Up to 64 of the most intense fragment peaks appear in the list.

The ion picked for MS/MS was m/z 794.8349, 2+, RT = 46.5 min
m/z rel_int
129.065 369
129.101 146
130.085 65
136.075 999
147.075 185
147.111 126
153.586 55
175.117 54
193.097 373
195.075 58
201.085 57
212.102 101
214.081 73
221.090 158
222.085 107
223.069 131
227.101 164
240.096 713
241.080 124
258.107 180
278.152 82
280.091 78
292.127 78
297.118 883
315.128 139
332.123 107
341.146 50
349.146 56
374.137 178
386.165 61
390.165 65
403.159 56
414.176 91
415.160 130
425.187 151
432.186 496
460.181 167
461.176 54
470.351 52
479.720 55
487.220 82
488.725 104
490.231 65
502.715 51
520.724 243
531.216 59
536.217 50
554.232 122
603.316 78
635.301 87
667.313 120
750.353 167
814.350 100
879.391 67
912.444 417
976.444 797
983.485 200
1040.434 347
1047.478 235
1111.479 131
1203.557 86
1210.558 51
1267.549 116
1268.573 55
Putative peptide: EQGYAPEM[+15.9949]IEM[+15.9949]MK
Probability: 0.90
Other candidates: EQGYAPEM[+15.9949]IEMM[+15.9949]K (0.05)
The doubt is over which residue is modified.
Molecular formula: C66H105N15O24S3; Theoretical neutral mass: 1587.6619 Da; Intensity explained: 69%; Bond coverage: 10 of 12; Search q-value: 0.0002; Precursor neutral mass: 1587.655 Da
Labelled peaks (first sequence):
- 129.101: y1-H2O
- 130.085: y1-NH3
- 136.075: immonium Y
- 147.111: y1
- 193.097: internal-GY-CO
- 221.090: internal-GY
- 227.101: internal-PE
- 240.096: b2-H2O
- 241.080: b2-NH3
- 258.107: b2
- 278.152: y2
- 292.127: internal-GYA
- 297.118: b3-H2O
- 315.128: b3
- 349.146: internal-QGY
- 374.137: internal-PEM[+15.9949]
- 390.165: internal-EM[+15.9949]I
- 425.187: y3
- 460.181: b4-H2O
- 487.220: internal-PEM[+15.9949]I
- 488.725: y8-CH4SO++
- 490.231: y4-CH4SO
- 520.724: y8++
- 531.216: b5-H2O
- 536.217: y4-H2O
- 554.232: y4
- 603.316: y5-CH4SO
- 667.313: y5
- 750.353: y6-CH4SO
- 814.350: y6
- 879.391: y7-CH4SO
- 976.444: y8-CH4SO
- 1040.434: y8
- 1047.478: y9-CH4SO
- 1111.479: y9

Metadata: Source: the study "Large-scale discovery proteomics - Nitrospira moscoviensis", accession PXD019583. The sample was prepared from Nitrospira moscoviensis. The sample: run type: fraction series; strain: M-1; genome: NZ_CP011801.1; material: cells; medium: NOB mineral salts medium with nitrite; setting: membrane bioreactor, steady state; extract: soluble protein fraction, high pH reversed-phase fractionated; fraction: high pH fraction 3. Enzyme used for proteolysis: trypsin. The measurements were made on Q Exactive.